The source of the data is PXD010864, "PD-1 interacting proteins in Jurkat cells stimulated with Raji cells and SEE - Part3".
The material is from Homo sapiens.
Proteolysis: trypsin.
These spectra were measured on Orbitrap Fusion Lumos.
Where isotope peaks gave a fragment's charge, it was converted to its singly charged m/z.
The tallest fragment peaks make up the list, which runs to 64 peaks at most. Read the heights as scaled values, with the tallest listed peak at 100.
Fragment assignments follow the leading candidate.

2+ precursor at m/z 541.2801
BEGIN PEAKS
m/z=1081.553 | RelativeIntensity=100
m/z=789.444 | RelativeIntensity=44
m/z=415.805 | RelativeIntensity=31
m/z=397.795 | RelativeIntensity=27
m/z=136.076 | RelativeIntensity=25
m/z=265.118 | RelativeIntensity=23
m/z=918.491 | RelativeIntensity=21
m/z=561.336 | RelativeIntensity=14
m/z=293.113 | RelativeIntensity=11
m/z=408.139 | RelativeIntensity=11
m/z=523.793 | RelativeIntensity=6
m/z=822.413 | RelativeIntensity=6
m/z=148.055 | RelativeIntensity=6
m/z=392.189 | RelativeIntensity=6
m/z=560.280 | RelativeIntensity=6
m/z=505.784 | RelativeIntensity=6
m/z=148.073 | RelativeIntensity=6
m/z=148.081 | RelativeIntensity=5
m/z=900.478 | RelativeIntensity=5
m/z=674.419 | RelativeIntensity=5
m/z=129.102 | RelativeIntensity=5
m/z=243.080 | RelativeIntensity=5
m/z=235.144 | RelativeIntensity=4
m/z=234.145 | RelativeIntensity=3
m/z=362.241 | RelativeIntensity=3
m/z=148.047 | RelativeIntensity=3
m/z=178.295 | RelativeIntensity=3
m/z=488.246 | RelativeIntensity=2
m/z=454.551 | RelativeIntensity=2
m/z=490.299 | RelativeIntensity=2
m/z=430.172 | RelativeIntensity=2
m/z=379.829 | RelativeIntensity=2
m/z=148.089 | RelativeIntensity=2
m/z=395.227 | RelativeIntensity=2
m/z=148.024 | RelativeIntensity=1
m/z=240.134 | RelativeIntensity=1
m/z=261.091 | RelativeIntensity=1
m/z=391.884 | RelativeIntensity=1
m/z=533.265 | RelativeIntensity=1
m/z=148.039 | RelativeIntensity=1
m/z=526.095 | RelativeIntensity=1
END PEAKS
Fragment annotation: 234.15 [y2 +SK], 362.24 [y3 +K], 490.30 [y4 +Q], 561.34 [y5 +A], 674.42 [y6 +I], 789.44 [y7 +D], 395.23 [y7(2+)], 918.49 [y8 +E], 293.11 [b2 +YE], 408.14 [b3 +D], 129.10 [y1-H2O], 900.48 [y8-H2O], 265.12 [a2], 1081.55 [parent], 136.08 [imm(Y)]
Peptide call: YEDIAQKSK (confidence 0.99)
Mods: none
Formula: C47H76N12O17
Calculated mass: 1080.5451 Da
Explained intensity: 66%
Backbone bonds with an ion: 7 of 8
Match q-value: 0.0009
From protein: Keratin, type II cytoskeletal 1 (KRT1, P04264)
Protein's organism: Homo sapiens
Peptide ends: one end was not made by the enzyme
Order not shown by the fragments: S8-K9